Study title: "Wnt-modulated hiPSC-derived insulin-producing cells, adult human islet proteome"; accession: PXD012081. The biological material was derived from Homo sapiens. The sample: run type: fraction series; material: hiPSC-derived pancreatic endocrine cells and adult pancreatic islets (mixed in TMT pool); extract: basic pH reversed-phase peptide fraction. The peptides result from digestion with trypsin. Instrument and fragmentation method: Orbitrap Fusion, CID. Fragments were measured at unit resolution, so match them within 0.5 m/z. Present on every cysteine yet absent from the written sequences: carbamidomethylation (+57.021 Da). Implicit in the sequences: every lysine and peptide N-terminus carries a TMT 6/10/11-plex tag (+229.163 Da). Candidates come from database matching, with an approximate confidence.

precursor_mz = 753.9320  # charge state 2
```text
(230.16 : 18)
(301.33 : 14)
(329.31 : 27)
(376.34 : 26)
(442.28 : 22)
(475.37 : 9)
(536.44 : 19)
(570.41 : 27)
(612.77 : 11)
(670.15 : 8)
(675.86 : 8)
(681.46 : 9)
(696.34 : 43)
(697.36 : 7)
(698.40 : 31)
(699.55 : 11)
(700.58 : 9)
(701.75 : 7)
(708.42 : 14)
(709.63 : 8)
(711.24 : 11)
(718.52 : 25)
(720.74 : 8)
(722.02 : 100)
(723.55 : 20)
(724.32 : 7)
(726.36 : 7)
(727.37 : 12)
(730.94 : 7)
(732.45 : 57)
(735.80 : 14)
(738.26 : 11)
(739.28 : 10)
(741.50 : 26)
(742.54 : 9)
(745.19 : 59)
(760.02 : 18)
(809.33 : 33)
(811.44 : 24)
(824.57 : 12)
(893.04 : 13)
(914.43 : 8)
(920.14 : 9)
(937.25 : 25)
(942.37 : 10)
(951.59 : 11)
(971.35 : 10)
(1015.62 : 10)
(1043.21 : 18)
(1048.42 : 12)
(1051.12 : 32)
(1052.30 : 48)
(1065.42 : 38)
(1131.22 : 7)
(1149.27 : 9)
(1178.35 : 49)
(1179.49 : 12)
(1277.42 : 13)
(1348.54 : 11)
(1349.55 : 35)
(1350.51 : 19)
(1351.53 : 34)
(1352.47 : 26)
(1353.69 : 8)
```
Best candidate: VLQQLCCK
Assignment confidence: almost certain
Molecular formula: C59[13C]8H117N15[15N]2O17S2; Precursor mass error: +2.0 ppm; Intensity explained: 39%; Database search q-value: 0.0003; From protein: Isoform PC6A of Proprotein convertase subtilisin/kexin type 5 (PCSK5, Q92824-2); Species: Homo sapiens; Precursor neutral mass: 1505.849 Da; Residues whose order the peaks leave open: none
Peak assignments:
```text
(230.16 : 18) ?
(301.33 : 14) a1
(329.31 : 27) b1
(376.34 : 26) y1
(442.28 : 22) b2
(475.37 : 9) ?
(536.44 : 19) y2
(570.41 : 27) b3
(612.77 : 11) ?
(670.15 : 8) ?
(675.86 : 8) ?
(681.46 : 9) b4-NH3
(696.34 : 43) y3
(697.36 : 7) y3 M+1
(698.40 : 31) b4
(699.55 : 11) b4 M+1
(700.58 : 9) ?
(701.75 : 7) ?
(708.42 : 14) ?
(709.63 : 8) ?
(711.24 : 11) ?
(718.52 : 25) ?
(720.74 : 8) ?
(722.02 : 100) ?
(723.55 : 20) ?
(724.32 : 7) ?
(726.36 : 7) ?
(727.37 : 12) ?
(730.94 : 7) ?
(732.45 : 57) ?
(735.80 : 14) ?
(738.26 : 11) ?
(739.28 : 10) ?
(741.50 : 26) ?
(742.54 : 9) ?
(745.19 : 59) prec-H2O^2
(760.02 : 18) ?
(809.33 : 33) y4
(811.44 : 24) b5
(824.57 : 12) ?
(893.04 : 13) ?
(914.43 : 8) ?
(920.14 : 9) ?
(937.25 : 25) y5
(942.37 : 10) ?
(951.59 : 11) ?
(971.35 : 10) b6
(1015.62 : 10) ?
(1043.21 : 18) ?
(1048.42 : 12) y6-NH3
(1051.12 : 32) ?
(1052.30 : 48) ?
(1065.42 : 38) y6
(1131.22 : 7) ?
(1149.27 : 9) ?
(1178.35 : 49) y7
(1179.49 : 12) y7 M+1
(1277.42 : 13) ?
(1348.54 : 11) ?
(1349.55 : 35) ?
(1350.51 : 19) ?
(1351.53 : 34) ?
(1352.47 : 26) ?
(1353.69 : 8) ?
```